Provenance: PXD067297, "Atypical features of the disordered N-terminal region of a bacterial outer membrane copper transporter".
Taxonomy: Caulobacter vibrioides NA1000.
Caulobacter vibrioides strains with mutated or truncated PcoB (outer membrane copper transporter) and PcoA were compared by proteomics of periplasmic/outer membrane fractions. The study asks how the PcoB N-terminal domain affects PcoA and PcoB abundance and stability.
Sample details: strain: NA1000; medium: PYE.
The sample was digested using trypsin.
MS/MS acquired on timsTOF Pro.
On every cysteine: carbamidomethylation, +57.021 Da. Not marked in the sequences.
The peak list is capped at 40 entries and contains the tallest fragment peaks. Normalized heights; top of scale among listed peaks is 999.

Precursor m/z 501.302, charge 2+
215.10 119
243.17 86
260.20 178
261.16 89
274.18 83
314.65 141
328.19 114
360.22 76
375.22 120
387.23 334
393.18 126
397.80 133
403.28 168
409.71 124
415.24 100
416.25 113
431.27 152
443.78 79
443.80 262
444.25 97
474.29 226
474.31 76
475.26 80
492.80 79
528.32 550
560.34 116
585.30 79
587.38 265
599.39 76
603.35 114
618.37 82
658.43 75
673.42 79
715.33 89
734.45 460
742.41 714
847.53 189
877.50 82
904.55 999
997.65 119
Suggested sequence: PGLFLVDLK
Confidence: 0.99
Modifications: none; Calculated monoisotopic mass: 1000.5957 Da; Intensity explained: 62%; Bond coverage: 7 of 8; Protein match: Acyl-CoA dehydrogenase, short-chain specific (CCNA_02564, A0A0H3CA38); Location: 173-181
Identified fragments:
215.10,int. VD
243.17,y2-NH3
260.20,y2
261.16,int. LF
328.19,int. LVD
375.22,y3
415.24,b4
431.27,int. GLFL
443.78,y8-H2O++
474.29,y4
492.80,precursor-NH3++
528.32,b5
587.38,y5
734.45,y6
742.41,b7
847.53,y7
904.55,y8